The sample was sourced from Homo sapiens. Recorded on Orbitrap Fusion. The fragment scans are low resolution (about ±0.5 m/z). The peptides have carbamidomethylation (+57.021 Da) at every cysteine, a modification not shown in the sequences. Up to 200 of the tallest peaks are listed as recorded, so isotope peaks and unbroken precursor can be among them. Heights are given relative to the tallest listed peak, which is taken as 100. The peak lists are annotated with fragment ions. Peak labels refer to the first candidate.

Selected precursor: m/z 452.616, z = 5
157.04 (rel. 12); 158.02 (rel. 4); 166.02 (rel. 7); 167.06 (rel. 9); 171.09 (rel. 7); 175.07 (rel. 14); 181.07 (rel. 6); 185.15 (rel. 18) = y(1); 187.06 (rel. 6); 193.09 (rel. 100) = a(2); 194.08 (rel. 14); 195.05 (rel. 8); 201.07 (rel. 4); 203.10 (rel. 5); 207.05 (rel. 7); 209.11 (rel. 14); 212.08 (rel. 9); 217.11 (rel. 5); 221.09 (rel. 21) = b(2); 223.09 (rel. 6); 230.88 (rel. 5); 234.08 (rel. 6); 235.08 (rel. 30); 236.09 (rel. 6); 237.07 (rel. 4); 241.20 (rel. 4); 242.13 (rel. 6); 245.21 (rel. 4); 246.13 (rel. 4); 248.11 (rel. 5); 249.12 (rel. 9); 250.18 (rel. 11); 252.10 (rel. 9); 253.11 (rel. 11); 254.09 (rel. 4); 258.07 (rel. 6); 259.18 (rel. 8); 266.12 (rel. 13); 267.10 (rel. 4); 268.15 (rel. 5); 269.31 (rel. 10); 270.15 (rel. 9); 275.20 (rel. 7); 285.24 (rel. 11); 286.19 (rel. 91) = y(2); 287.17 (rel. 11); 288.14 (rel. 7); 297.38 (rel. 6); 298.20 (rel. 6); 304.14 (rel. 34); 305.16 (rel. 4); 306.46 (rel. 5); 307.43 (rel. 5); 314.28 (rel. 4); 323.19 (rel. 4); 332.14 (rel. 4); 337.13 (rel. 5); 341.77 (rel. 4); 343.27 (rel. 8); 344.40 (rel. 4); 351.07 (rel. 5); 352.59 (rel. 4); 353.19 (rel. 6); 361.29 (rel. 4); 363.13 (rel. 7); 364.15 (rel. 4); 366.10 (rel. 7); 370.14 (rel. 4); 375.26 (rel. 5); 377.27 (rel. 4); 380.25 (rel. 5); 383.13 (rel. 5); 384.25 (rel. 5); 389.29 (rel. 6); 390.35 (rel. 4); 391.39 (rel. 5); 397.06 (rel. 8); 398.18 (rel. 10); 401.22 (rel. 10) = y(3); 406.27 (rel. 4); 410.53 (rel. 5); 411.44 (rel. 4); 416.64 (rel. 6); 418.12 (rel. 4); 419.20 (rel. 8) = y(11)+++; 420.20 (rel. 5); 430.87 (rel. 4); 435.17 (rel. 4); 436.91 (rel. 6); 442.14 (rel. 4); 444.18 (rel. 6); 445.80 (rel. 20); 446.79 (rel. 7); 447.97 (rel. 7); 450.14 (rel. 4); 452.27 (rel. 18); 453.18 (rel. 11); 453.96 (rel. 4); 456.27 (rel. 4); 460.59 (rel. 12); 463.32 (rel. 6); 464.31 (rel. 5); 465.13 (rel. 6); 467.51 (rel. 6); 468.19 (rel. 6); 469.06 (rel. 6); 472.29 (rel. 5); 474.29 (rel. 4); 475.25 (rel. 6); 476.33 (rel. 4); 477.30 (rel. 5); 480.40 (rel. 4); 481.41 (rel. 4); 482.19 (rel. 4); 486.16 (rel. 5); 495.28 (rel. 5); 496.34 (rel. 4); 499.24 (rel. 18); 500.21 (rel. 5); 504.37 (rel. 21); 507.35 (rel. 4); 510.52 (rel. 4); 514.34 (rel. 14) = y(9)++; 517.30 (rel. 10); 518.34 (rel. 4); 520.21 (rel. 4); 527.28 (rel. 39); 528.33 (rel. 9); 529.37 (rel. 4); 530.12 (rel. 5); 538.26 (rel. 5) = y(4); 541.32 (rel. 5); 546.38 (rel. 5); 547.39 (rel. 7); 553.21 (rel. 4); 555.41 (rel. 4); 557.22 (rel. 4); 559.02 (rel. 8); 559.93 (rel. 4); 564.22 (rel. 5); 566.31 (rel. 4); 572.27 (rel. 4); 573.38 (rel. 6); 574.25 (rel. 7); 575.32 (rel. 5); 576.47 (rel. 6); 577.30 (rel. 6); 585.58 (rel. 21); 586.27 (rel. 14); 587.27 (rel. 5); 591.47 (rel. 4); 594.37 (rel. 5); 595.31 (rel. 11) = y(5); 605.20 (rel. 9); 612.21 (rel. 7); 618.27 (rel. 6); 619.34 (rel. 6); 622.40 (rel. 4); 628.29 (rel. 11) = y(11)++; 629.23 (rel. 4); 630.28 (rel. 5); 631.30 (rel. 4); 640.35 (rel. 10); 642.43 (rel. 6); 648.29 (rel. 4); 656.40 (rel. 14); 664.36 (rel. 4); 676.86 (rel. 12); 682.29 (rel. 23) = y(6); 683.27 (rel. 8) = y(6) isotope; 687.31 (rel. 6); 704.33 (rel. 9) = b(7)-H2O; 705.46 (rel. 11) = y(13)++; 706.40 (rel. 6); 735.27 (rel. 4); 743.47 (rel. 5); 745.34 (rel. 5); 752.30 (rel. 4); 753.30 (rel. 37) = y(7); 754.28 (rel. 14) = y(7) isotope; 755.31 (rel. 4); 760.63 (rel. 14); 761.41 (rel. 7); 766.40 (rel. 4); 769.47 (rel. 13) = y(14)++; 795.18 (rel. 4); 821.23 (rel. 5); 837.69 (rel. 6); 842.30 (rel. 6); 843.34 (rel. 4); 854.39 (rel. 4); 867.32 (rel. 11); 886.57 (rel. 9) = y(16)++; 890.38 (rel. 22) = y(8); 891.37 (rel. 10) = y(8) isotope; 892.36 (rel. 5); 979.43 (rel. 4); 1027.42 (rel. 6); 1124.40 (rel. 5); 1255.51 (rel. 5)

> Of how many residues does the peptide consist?
21 amino acid residues.

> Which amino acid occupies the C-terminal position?
Arginine, R.

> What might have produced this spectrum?
GYLGPPHQGPPMHHASGHDTR(+10.01)
Confidence: 99%

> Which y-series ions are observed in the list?
y1, y2, y3, y4, y5, y6, y7, y8, y9, y11, y13, y14 and y16.